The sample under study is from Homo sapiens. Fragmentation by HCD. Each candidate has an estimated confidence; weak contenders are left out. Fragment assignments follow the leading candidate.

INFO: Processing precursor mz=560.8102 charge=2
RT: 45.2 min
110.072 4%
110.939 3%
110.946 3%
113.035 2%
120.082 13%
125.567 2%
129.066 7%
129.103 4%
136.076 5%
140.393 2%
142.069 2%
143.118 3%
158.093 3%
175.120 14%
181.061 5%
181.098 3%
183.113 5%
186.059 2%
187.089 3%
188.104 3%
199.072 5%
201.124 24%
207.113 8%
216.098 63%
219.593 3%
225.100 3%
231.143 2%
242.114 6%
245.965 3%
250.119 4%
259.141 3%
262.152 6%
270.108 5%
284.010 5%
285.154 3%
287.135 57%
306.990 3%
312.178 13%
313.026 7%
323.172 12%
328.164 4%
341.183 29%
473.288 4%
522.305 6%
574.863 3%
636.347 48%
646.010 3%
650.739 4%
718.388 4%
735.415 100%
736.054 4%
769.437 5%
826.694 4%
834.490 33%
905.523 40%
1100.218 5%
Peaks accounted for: [(175.120, "y_1"), (262.152, "y_2"), (522.305, "y_4"), (636.347, "y_5"), (735.415, "y_6"), (834.490, "y_7"), (905.523, "y_8"), (216.098, "b_2"), (287.135, "b_3"), (158.093, "y_1-NH3"), (718.388, "y_6-NH3"), (199.072, "b_2-NH3"), (270.108, "b_3-NH3"), (188.104, "a_2"), (259.141, "a_3"), (183.113, "internal LS-H2O"), (201.124, "internal LS"), (285.154, "internal NAV"), (120.082, "Imm-F")]
Rank 1: TNAVVNFLSR
Confidence in the match: 0.99
Alternatives: none
Modified residues: none
Error: +2.0 ppm
Explained intensity: 70%
Bonds covered: 7 of 9
Protein: Enoyl-CoA delta isomerase 2 (ECI2, O75521)
Position in protein: 381-390
Taxon: Homo sapiens
Observed mass: 1119.606 Da
Order taken from the database: T1-N2, F7-L8